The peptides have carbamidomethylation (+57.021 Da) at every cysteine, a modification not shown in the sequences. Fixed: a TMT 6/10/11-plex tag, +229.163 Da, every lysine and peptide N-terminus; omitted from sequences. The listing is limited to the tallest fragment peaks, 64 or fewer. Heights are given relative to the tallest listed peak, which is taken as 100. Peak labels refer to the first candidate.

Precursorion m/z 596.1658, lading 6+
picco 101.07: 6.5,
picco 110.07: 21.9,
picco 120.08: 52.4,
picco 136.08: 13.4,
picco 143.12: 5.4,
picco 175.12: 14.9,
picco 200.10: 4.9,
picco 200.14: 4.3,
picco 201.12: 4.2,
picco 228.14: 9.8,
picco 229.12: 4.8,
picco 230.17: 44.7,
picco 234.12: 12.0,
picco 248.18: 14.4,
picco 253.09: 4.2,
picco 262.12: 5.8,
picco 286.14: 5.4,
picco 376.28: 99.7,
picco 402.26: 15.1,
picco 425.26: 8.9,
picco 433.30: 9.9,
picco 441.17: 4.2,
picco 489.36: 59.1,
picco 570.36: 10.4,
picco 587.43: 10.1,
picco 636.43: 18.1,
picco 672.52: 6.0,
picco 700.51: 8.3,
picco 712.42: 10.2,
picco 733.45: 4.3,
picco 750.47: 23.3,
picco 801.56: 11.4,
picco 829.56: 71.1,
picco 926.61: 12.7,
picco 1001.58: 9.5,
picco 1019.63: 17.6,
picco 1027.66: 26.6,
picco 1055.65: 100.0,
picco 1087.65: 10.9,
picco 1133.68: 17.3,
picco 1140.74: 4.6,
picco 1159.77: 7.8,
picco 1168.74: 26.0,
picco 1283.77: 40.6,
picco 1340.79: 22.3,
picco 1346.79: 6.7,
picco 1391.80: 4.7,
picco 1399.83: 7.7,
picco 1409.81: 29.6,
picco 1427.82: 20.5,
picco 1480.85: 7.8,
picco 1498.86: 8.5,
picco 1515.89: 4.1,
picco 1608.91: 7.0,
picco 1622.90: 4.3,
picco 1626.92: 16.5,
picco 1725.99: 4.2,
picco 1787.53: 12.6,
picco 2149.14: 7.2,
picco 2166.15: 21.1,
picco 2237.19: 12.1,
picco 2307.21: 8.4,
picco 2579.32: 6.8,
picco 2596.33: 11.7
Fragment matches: y1 +K 376.28, y2 +I 489.36, y3 +F 636.43, y4 +N 750.47, b1 +K 587.43, b2 +I 700.51, b3 +E 829.56, b4 +P 926.61, b5 +E 1055.65, b6 +L 1168.74, b7 +D 1283.77, b8 +G 1340.79, b9 +S 1427.82, b10 +A 1498.86, b11 +Q 1626.92, b12 +V 1725.99, b16 2166.15, b17 +A 2237.19, b21 2596.33, y4-NH3 733.45, b9-H2O 1409.81, b10-H2O 1480.85, b11-H2O 1608.91, b18-NH3 2307.21, b21-NH3 2579.32, a2 672.52, a3 801.56, a5 1027.66, a6 1140.74, a9 1399.83, internal AQ 200.10, internal QV-CO 200.14, internal VT 201.12, internal QV 228.14, internal LD 229.12, internal NF-CO 234.12, internal HD 253.09, internal NF 262.12, internal LDG 286.14, internal TSHD 441.17, imm. Q 101.07, imm. H 110.07, imm. F 120.08, tag ion 230.17
Assignment: KIEPELDGSAQVTSHDASTNGLINFIK (99%)
PTMs: only the fixed ones | Elemental formula: C149[13C]12H262N37[15N]3O50 | Calculated mass: 3570.9502 Da | Share of listed intensity explained: 81% | Backbone bonds with an ion: 19 of 26 | Protein: Glucose-6-phosphate isomerase (GPI, P06744) | Protein positions: 524-550 | Organism: Homo sapiens | Observed mass: 3570.951 Da

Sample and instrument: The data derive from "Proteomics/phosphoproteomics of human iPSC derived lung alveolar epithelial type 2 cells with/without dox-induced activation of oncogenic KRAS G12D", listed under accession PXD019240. organism=Homo sapiens. Sample details: strain: iPSC line with NKX2-1 GFP and SFTPC tdTomato reporters; material: iPSC-derived alveolar epithelial type 2 cells; genotype: doxycycline-inducible KRAS G12D in AAVS1; extract: whole proteome; tmt mix: doxycycline vs vehicle. Peptides were generated by digestion with trypsin. Measured on Q Exactive HF-X. Processing: isotope clusters collapsed and converted to charge 1; other peaks left as measured.